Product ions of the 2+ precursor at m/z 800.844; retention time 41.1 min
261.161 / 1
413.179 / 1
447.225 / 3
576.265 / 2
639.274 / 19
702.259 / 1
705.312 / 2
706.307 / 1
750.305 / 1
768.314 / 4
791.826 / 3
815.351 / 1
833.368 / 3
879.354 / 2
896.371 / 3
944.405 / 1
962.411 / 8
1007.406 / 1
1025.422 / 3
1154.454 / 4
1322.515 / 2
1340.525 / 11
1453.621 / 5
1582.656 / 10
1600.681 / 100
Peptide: FLGEEEQEPEHQE - 0.99
Mods: none; Formula: C68H97N17O28; Monoisotopic mass: 1599.6689 Da; Share of listed intensity explained: 93%; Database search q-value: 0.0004; Source protein: Virion protein (A0A6M4B745); Stretches of unproven order: F1-L2, G3-E4, P9-E10, H11-Q12
Identified fragments: 1600.681 precursor | 639.274 y5 | 1340.525 y11 | 962.411 b8 | 1453.621 b12 | 768.314 y6 | 1154.454 y9 | 833.368 b7 | 896.371 y7 | 1025.422 y8 | 791.826 precursor-H2O(2+) | 447.225 b4 | 576.265 b5 | 1322.515 y11-H2O | 705.312 b6 | 879.354 y7-NH3 | 413.179 y3 | 815.351 b7-H2O | 1007.406 y8-H2O | 750.305 y6-H2O | 261.161 b2 | 944.405 b8-H2O

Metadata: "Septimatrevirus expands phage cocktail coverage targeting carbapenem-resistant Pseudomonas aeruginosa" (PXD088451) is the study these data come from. Digestion protease: trypsin. Acquired on timsTOF HT.